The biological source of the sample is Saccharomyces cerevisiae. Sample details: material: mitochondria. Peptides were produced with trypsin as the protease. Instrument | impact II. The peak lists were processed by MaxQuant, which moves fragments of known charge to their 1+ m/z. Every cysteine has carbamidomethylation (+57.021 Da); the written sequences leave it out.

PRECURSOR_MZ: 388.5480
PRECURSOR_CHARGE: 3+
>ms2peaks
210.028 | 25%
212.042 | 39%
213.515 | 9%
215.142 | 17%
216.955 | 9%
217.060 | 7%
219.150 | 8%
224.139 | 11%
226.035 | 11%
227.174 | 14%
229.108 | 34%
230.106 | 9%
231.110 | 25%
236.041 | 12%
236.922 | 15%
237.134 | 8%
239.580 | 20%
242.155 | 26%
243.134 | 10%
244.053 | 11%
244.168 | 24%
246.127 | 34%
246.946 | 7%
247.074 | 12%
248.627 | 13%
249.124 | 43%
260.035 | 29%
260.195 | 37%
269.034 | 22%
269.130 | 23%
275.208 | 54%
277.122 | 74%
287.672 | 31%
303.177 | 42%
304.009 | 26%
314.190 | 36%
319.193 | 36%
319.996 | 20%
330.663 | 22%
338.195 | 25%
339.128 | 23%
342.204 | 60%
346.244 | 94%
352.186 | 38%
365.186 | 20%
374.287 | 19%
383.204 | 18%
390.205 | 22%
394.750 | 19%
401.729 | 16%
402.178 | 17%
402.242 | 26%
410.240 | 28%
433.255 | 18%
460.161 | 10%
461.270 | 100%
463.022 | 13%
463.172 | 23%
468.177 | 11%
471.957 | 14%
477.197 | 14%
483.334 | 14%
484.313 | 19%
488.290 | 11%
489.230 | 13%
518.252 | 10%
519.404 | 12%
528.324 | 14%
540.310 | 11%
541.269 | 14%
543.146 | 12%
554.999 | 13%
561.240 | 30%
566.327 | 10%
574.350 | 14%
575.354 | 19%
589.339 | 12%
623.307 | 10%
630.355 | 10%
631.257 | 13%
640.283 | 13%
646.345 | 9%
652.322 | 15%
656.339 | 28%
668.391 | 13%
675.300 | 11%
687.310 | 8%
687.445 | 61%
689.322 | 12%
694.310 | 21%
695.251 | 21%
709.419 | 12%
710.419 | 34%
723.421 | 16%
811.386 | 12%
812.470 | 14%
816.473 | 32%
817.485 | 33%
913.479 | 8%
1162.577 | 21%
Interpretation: AEFEILDAKK (prob. 99%)
Mods: none; Chemical formula: C53H86N12O17; Theoretical neutral mass: 1162.6234 Da; Backbone bonds with an ion: 6 of 9; Protein: Lon protease homolog, mitochondrial (PIM1, P36775); Protein's organism: Saccharomyces cerevisiae; Measured neutral mass: 1162.622 Da; Stretches of unproven order: A1-F3
Peak annotations: 275.21 [y2], 346.24 [y3], 461.27 [y4], 477.20 [b4], 574.35 [y5], 687.45 [y6], 816.47 [y7]